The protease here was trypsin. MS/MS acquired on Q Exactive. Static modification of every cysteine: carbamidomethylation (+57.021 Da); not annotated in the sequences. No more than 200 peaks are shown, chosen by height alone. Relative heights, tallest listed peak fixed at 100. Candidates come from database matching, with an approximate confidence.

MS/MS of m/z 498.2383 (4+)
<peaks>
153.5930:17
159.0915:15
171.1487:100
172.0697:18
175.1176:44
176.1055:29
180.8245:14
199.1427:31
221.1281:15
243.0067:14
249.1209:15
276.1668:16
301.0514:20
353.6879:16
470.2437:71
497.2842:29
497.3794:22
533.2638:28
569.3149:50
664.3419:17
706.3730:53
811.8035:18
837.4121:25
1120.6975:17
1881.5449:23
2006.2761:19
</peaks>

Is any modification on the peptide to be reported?
Negative.

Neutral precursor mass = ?
Subtract 1.00728 from the m/z and multiply the result by 4: 1988.924 Da.

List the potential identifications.
VVFTNGCFDLMHVGHTR
Estimated probability: 0.99

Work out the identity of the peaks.
175.1176 is y1, 276.1668 is y2, 470.2437 is y4, 569.3149 is y5, 706.3730 is y6, 353.6879 is y6^2+, 837.4121 is y7, 533.2638 is y9^2+, 199.1427 is b2, 171.1487 is a2, 172.0697 is internal-NG, 221.1281 is internal-FT-CO, 249.1209 is internal-FT

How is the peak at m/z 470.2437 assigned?
The annotation at m/z 470.2437 is y4, which stands for the last 4 residues (GHTR), charge 1+.